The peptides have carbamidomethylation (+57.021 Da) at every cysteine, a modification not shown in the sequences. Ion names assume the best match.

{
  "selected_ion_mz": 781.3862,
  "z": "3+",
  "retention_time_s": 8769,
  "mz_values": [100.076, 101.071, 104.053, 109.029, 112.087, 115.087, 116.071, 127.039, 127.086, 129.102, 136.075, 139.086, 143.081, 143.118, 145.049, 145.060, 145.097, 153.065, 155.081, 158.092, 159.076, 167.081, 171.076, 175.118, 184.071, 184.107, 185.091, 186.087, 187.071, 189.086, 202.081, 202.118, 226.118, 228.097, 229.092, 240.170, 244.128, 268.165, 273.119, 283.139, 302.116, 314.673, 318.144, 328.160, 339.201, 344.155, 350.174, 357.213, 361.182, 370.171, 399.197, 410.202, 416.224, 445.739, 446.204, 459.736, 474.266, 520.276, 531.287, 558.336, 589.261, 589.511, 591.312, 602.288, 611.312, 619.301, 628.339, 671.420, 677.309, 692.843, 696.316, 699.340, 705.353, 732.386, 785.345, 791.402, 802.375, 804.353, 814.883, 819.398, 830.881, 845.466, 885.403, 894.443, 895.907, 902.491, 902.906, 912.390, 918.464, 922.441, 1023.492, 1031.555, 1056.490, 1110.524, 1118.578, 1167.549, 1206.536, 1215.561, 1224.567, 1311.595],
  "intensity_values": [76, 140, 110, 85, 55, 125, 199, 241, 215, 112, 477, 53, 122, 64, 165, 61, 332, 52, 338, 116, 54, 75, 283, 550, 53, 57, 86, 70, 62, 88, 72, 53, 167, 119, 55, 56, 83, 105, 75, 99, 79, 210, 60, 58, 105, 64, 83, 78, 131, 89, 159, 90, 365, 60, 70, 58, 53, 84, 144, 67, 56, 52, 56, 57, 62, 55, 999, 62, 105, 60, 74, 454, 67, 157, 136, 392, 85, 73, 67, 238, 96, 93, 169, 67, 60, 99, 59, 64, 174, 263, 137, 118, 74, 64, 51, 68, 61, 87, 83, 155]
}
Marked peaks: y1 +R 175.118 | y3 +AD 361.182 | y4 +I 474.266 | y5 +G 531.287 | y6 +P 628.339 | y6^2+ 314.673 | y7 +Y 791.402 | y8 +M 922.441 | y9 +T 1023.492 | y10 +S 1110.524 | y11 +G 1167.549 | y12 +G 1224.567 | y13 +S 1311.595 | b2 +KD 244.128 | b3 +L 357.213 | b4 +Y 520.276 | b5 +A 591.312 | b6 +N 705.353 | b7 +N 819.398 | b7^2+ 410.202 | b8 +V 918.464 | b8^2+ 459.736 | b9 +L 1031.555 | b10 +S 1118.578 | y1-NH3 158.092 | y2-NH3 273.119 | y3-NH3 344.155 | y6-NH3 611.312 | b2-H2O 226.118 | b3-H2O 339.201 | b7-NH3 802.375 | internal PG-CO 127.086 | internal SG 145.060 | internal PG 155.081 | internal AD-CO 159.076 | internal ST-H2O 171.076 | internal SGG-H2O 184.071 | internal AN 186.087 | internal AD 187.071 | internal ST 189.086 | internal SGG 202.081 | internal NN 229.092 | internal PGI 268.165 | internal YPG 318.144 | internal NNV 328.160 | internal ANNV 399.197 | M immonium 104.053 | R-NH3 immonium 112.087 | Y immonium 136.075
Proposed peptides:
1. KDLYANNVLSGGSTMYPGIADR | 99%
PTMs: none; Theoretical neutral mass: 2341.1372 Da; Error: -0.2 ppm; Matched intensity: 58%; Bond coverage: 19 of 21; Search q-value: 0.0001

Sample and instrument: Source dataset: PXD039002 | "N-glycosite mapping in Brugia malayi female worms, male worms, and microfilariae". Sample: Brugia malayi. Sample details: material: whole worms; time: adult male; treatment: PNGase F deglycosylation in 18O water; extract: total tryptic peptides (no enrichment). Protease: trypsin. Source instrument: Q Exactive.